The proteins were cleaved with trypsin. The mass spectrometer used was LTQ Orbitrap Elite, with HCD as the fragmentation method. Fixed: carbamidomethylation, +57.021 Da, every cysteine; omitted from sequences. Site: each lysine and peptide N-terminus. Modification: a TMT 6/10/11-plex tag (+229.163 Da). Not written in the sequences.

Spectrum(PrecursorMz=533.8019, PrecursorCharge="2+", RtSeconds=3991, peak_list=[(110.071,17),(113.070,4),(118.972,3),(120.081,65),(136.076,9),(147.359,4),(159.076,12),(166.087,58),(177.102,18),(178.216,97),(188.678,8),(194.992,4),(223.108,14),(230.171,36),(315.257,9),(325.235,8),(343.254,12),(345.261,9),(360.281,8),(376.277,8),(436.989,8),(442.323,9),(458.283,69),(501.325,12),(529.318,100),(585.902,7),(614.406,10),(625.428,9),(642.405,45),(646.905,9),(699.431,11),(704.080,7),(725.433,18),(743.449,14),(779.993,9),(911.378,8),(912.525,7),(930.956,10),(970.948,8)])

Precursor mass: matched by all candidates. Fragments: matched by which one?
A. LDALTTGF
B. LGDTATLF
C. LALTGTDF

Which one? A, LDALTTGF.

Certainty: near certain, 99%
Explained peaks:
immonium F 120.081
int. TG 159.076
y1 166.087
y2 223.108
intact tag 230.171
a1 315.257
b1 343.254
b2 458.283
a3 501.325
b3 529.318
a4 614.406
b4 642.405
b5-H2O 725.433
b5 743.449